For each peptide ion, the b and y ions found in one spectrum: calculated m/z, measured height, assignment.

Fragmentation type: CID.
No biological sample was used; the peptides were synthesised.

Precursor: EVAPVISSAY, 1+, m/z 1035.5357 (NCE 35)
854.4618 : 1.00 [b9]
807.4247 : 0.38 [y8]
783.4247 : 0.24 [b8]
736.3876 : 0.76 [y7]
696.3926 : 0.14 [b7]
609.3607 : 0.31 [b6]
540.2664 : 0.10 [y5]
496.2766 : 0.07 [b5]
427.1823 : 0.01 [y4]
397.2082 : 0.10 [b4]

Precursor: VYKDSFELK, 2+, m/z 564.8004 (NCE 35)
1029.5251 : 0.10 [y8]
982.4880 : 0.10 [b8]
869.4039 : 0.30 [b7]
866.4618 : 1.00 [y7]
740.3614 : 0.04 [b6]
738.3668 : 0.82 [y6]
623.3399 : 0.23 [y5]
593.2930 : 0.03 [b5]
536.3079 : 0.10 [y4]
515.2662 : 0.79 [y8++]
506.2609 : 0.18 [b4]
491.7477 : 0.10 [b8++]
435.2056 : 0.03 [b7++]
433.7346 : 0.76 [y7++]
391.2340 : 0.03 [b3]
389.2395 : 0.02 [y3]
369.6871 : 0.02 [y6++]
312.1736 : 0.02 [y5++]
297.1501 : 0.02 [b5++]
268.6576 : 0.03 [y4++]
263.1390 : 0.26 [b2]
260.1969 : 0.42 [y2]

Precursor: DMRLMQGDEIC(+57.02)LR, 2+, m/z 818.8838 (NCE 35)
1462.6487 : 0.02 [b12]
1349.5647 : 0.01 [b11]
1234.5918 : 0.03 [y10]
1189.5341 : 0.02 [b10]
1121.5078 : 0.04 [y9]
1076.4500 : 0.06 [b9]
990.4673 : 0.03 [y8]
947.4073 : 0.17 [b8]
862.4088 : 0.03 [y7]
832.3804 : 0.05 [b7]
805.3873 : 0.01 [y6]
775.3589 : 0.08 [b6]
761.3704 : 1.00 [y12++]
695.8501 : 0.02 [y11++]
690.3604 : 0.25 [y5]
675.2859 : 0.03 [b11++]
647.3004 : 0.02 [b5]
561.3177 : 0.07 [y4]
448.2337 : 0.01 [y3]
403.1758 : 0.02 [b3]

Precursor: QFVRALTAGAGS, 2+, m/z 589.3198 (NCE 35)
1072.5898 : 0.02 [b11]
1049.5739 : 0.01 [y11]
1015.5684 : 0.12 [b10]
944.5312 : 0.16 [b9]
902.5054 : 0.16 [y10]
887.5098 : 0.58 [b8]
816.4727 : 0.35 [b7]
803.4370 : 0.10 [y9]
715.4250 : 0.52 [b6]
647.3359 : 0.07 [y8]
602.3409 : 0.05 [b5]
576.2988 : 0.08 [y7]
536.7985 : 0.78 [b11++]
531.3038 : 0.09 [b4]
525.2905 : 0.05 [y11++]
508.2878 : 1.00 [b10++]
472.7693 : 0.38 [b9++]
463.2147 : 0.47 [y6]
451.7563 : 0.09 [y10++]
444.2585 : 0.07 [b8++]
408.7400 : 0.02 [b7++]
375.2027 : 0.12 [b3]
362.1670 : 0.22 [y5]
358.2161 : 0.10 [b6++]
291.1299 : 0.22 [y4]
276.1343 : 0.04 [b2]
234.1084 : 0.03 [y3]

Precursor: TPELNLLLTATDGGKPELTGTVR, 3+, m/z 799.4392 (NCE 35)
1396.7318 : 0.02 [b14]
1282.6890 : 0.03 [b12]
1229.6484 : 0.03 [y12]
1148.1313 : 0.06 [y22++]
1114.6215 : 0.06 [y11]
1111.5994 : 0.02 [b22++]
1099.6050 : 0.27 [y21++]
1066.6143 : 0.03 [b10]
1057.6000 : 0.03 [y10]
1035.0837 : 0.42 [y20++]
1011.5413 : 0.03 [b20++]
1000.5786 : 0.03 [y9]
995.5771 : 0.06 [b9]
983.0306 : 0.05 [b19++]
978.5416 : 0.69 [y19++]
921.5202 : 0.32 [y18++]
894.5295 : 0.08 [b8]
875.9647 : 0.05 [b17++]
872.4836 : 0.52 [y8]
864.9781 : 0.31 [y17++]
808.4361 : 0.19 [y16++]
781.4454 : 1.00 [b7]
775.4308 : 0.19 [y7]
762.9171 : 0.34 [b15++]
751.8941 : 0.42 [y15++]
701.3702 : 0.24 [y14++]
668.3614 : 0.13 [b6]
665.8517 : 0.10 [y13++]
646.3882 : 0.08 [y6]
615.3279 : 0.03 [y12++]
557.8144 : 0.15 [y11++]
555.2773 : 0.05 [b5]
533.3042 : 0.03 [y5]
529.3036 : 0.03 [y10++]
500.7929 : 0.31 [y9++]
441.2344 : 0.06 [b4]
436.7455 : 0.05 [y8++]
328.1503 : 0.06 [b3]

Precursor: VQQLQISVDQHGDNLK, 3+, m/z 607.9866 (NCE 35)
1112.5331 : 0.01 [y10]
926.4326 : 0.01 [y8]
861.9421 : 0.02 [y15++]
811.4057 : 0.01 [y7]
797.9128 : 1.00 [y14++]
733.8835 : 0.26 [y13++]
724.8600 : 0.02 [b13++]
710.4196 : 0.02 [b6]
683.3471 : 0.01 [y6]
677.3415 : 0.06 [y12++]
613.3122 : 0.02 [y11++]
597.3355 : 0.13 [b5]
556.7702 : 0.11 [y10++]
546.2882 : 0.02 [y5]
513.2542 : 0.03 [y9++]
469.2769 : 0.02 [b4]
463.7200 : 0.03 [y8++]
406.2065 : 0.01 [y7++]
356.1928 : 0.04 [b3]
228.1343 : 0.08 [b2]

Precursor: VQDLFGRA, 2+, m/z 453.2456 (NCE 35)
806.4155 : 0.02 [y7]
678.3569 : 1.00 [y6]
660.3351 : 0.01 [b6]
603.3137 : 0.05 [b5]
563.3300 : 0.16 [y5]
450.2459 : 0.01 [y4]
408.7218 : 0.14 [b7++]
403.7114 : 0.09 [y7++]
343.1612 : 0.21 [b3]
339.6821 : 0.01 [y6++]
303.1775 : 0.15 [y3]
246.1561 : 0.01 [y2]
228.1343 : 0.32 [b2]

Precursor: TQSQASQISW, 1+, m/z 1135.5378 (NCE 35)
931.4479 : 0.44 [b9]
906.4316 : 0.15 [y8]
844.4159 : 1.00 [b8]
819.3995 : 0.05 [y7]
731.3318 : 0.19 [b7]
691.3409 : 0.04 [y6]
620.3038 : 0.05 [y5]
603.2733 : 0.06 [b6]
533.2719 : 0.02 [y4]
516.2413 : 0.08 [b5]
445.2041 : 0.02 [b4]
405.2133 : 0.02 [y3]